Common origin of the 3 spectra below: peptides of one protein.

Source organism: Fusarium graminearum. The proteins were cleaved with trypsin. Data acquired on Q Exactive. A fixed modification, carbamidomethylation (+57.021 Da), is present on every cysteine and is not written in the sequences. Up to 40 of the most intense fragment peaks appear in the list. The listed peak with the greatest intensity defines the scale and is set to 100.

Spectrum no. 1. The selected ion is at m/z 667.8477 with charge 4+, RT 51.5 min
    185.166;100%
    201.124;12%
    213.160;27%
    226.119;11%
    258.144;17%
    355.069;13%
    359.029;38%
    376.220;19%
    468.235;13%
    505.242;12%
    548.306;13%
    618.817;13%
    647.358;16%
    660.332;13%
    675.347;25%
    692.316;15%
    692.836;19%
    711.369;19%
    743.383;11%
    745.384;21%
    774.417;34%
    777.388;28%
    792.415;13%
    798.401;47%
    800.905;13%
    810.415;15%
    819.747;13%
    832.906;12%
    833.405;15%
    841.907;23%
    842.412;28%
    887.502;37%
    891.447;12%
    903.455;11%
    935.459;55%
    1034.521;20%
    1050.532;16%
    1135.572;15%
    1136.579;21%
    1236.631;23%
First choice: VINDKFGIVEGLM[+15.9949]TTVHSYTATQK (prob. 0.99)
Peak assignments: 185.166 = a2 | 935.459 = y8 | 798.401 = y7 | 887.502 = b8 | 774.417 = b7 | 777.388 = y14^2+ | 842.412 = y15^2+ M+1 | 213.160 = b2 | 1236.631 = y11 | 841.907 = y15^2+ | 1136.579 = y10 M+1 | 745.384 = y14-CH4SO^2+ | 1034.521 = y9 | 376.220 = y3 | 711.369 = y6 | 258.144 = y2-NH3 | 1135.572 = y10 | 833.405 = y15-H2O^2+ M+1 | 468.235 = y8^2+ | 548.306 = y5 | 618.817 = y11^2+ | 201.124 = int(TV) | 505.242 = int(NDKF) | 832.906 = y15-H2O^2+ | 891.447 = y16^2+

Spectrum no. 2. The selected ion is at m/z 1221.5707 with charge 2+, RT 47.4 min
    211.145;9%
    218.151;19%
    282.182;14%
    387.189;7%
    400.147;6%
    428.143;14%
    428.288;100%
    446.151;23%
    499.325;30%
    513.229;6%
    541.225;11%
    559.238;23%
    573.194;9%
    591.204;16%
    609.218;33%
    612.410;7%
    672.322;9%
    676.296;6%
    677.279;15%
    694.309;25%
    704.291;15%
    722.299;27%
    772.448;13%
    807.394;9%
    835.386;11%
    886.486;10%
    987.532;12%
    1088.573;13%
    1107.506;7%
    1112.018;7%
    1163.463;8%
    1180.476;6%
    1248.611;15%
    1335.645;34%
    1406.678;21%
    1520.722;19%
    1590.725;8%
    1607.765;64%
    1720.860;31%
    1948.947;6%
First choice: YDGSADIISNASCTTNCLAPLAK (prob. 0.99)
Peak assignments: 428.288 = y4 | 1607.765 = y15 | 1335.645 = y12 | 609.218 = b6 | 1720.860 = y16 | 499.325 = y5 | 722.299 = b7 | 694.309 = a7 | 1406.678 = y13 | 1520.722 = y14 | 218.151 = y2 | 591.204 = b6-H2O | 704.291 = b7-H2O | 1248.611 = y11 | 282.182 = int(LAP) | 1088.573 = y10 | 772.448 = y7 | 987.532 = y9 | 835.386 = b8 | 886.486 = y8 | 211.145 = int(PL) | 807.394 = a8 | 1590.725 = y15-NH3 | 1107.506 = b11 | 612.410 = y6 | 387.189 = int(SADI) | 1948.947 = y18

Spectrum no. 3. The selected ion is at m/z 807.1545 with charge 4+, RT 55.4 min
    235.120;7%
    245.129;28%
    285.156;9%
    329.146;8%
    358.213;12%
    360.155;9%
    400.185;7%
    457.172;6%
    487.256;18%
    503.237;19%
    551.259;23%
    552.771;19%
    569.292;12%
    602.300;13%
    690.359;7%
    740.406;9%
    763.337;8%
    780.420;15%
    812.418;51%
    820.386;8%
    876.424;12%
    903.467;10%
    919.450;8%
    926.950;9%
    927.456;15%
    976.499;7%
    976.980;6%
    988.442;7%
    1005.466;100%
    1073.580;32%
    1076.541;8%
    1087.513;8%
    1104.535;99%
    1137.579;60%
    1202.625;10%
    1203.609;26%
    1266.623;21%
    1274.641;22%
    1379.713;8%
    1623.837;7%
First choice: NAVEHPDIEVVAVNDPFIEPHYAVYM[+15.9949]LK (prob. 0.99)
Peak assignments: 1005.466 = b9 | 1104.535 = b10 | 1137.579 = y9 | 812.418 = y13^2+ | 1073.580 = y9-CH4SO | 245.129 = int(PF) | 1203.609 = b11 | 551.259 = b5 | 1274.641 = b12 | 1266.623 = y10 | 503.237 = b9^2+ | 552.771 = b10^2+ | 487.256 = int(PFIE) | 780.420 = y13-CH4SO^2+ | 927.456 = y15^2+ M+1 | 602.300 = b11^2+ | 358.213 = int(PFI) | 569.292 = y9^2+ | 876.424 = b8 | 1202.625 = y10-CH4SO | 903.467 = y7 | 740.406 = y6 | 926.950 = y15^2+ | 285.156 = b3 | 360.155 = int(DPF) | 763.337 = b7 | 1379.713 = y11 | 1076.541 = a10 | 329.146 = int(VND) | 1087.513 = b10-NH3 | 400.185 = int(AVND) | 235.120 = int(HP) | 690.359 = y11^2+ | 1623.837 = y13 | 988.442 = b9-NH3

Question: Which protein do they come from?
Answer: Glyceraldehyde-3-phosphate dehydrogenase (FUG_LOCUS356247, A0A2H3FL45, Gibberella zeae).

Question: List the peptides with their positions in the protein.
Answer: NAVEHPDIEVVAVNDPFIEPHYAVYMLK (21-48), YDGSADIISNASCTTNCLAPLAK (140-162), VINDKFGIVEGLMTTVHSYTATQK (163-186).

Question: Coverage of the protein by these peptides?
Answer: 22% coverage, from 75 of 338 residues.